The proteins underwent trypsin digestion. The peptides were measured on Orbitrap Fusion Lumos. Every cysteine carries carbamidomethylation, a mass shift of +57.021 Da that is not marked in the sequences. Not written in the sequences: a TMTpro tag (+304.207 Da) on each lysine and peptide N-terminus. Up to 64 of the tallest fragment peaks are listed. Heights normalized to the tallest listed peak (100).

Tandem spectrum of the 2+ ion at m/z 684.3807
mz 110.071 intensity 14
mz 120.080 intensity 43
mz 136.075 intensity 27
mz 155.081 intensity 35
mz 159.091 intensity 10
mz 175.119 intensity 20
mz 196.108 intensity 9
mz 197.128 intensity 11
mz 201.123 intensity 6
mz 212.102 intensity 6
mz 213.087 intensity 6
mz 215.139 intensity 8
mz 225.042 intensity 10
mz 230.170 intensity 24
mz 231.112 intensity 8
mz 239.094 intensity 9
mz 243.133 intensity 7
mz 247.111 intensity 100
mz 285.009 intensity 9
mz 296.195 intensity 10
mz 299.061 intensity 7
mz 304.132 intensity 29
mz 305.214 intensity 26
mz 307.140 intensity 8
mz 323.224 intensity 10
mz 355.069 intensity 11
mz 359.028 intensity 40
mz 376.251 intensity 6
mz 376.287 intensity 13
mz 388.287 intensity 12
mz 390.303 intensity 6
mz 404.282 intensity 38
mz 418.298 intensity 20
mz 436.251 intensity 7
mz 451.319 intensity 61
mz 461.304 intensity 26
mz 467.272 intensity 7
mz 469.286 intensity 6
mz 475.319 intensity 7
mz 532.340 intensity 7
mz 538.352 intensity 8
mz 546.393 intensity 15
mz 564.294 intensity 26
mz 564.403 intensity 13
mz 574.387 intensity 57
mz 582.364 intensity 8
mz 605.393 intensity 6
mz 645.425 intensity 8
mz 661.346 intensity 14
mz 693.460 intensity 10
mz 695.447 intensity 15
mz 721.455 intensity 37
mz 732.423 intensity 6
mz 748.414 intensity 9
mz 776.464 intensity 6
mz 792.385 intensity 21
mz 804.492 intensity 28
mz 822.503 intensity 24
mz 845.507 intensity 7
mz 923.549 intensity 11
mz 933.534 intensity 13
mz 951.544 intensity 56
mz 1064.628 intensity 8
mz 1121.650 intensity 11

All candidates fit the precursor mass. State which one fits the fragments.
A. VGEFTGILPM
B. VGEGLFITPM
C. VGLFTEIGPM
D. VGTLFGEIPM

Best fit: C
Looking at matched b and y ions, we get 4 for A, 4 for B, 10 for C and 5 for D.

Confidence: almost certain
Peak identities: y2 at 247.11 | b3 at 574.39 | b6 at 951.54 | Imm-F at 120.08 | b1 at 404.28 | b4 at 721.46 | int(GP) at 155.08 | y3 at 304.13 | b5-H2O at 804.49 | intact tag at 305.21 | b2 at 461.30 | b5 at 822.50 | a3 at 546.39 | b6-H2O at 933.53 | a1 at 376.29 | b8 at 1121.65 | a6 at 923.55 | a4 at 693.46 | int(EI-CO) at 215.14 | b7 at 1064.63 | int(EI) at 243.13